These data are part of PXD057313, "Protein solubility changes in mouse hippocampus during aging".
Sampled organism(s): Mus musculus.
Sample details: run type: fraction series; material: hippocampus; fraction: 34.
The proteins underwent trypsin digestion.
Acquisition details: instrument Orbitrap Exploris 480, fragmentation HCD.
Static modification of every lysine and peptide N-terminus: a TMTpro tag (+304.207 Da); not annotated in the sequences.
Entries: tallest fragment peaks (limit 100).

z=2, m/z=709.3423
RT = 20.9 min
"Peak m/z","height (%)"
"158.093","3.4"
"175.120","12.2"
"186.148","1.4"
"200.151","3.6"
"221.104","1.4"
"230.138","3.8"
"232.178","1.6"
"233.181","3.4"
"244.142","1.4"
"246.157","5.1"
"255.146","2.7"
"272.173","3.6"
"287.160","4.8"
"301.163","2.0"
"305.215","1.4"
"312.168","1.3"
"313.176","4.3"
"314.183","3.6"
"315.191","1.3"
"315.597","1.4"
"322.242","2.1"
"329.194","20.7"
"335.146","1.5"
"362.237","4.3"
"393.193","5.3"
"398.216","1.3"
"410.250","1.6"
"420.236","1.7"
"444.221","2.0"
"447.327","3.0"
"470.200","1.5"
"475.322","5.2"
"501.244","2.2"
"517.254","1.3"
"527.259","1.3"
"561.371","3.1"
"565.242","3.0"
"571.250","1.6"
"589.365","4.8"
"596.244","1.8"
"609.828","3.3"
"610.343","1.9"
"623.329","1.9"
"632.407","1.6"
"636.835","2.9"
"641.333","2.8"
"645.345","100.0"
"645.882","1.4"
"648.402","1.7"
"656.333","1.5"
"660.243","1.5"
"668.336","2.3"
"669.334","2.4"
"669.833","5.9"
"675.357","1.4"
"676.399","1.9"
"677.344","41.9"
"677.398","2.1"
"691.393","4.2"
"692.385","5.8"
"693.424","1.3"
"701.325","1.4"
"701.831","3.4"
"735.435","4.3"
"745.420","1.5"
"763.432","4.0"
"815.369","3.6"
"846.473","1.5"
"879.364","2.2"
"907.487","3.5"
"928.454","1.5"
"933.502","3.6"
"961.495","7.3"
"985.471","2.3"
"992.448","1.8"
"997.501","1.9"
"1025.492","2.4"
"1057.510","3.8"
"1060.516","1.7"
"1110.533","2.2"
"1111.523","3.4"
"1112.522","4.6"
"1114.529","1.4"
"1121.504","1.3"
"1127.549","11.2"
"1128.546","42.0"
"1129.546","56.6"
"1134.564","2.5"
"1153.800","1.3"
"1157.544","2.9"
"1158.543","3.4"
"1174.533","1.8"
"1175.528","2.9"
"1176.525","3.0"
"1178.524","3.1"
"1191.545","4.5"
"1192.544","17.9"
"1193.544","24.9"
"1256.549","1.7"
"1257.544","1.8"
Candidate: GLNSSM[+15.9949]DM[+15.9949]AR [90%]
Elemental formula: C49[13C]7H97N15[15N]2O21S2
Bonds covered: 8 of 9
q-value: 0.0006
Taxon: Mus musculus
Observed mass: 1416.670 Da
Peak identities:
y1-NH3: 158.093
y1: 175.120
y2: 246.157
cleaved tag: 305.215
y3-CH4SO: 329.194
b1: 362.237
y3: 393.193
y4-CH4SO: 444.221
a2: 447.327
b2: 475.322
a3: 561.371
b3: 589.365
a4: 648.402
b4: 676.399
precursor-CH4SO^2+: 677.344
a5: 735.435
b5-H2O: 745.420
b5: 763.432
b6-CH4SO: 846.473
y8-CH4SO: 879.364
b7-CH4SO: 961.495
y9-CH4SO: 992.448
a7: 997.501
b7: 1025.492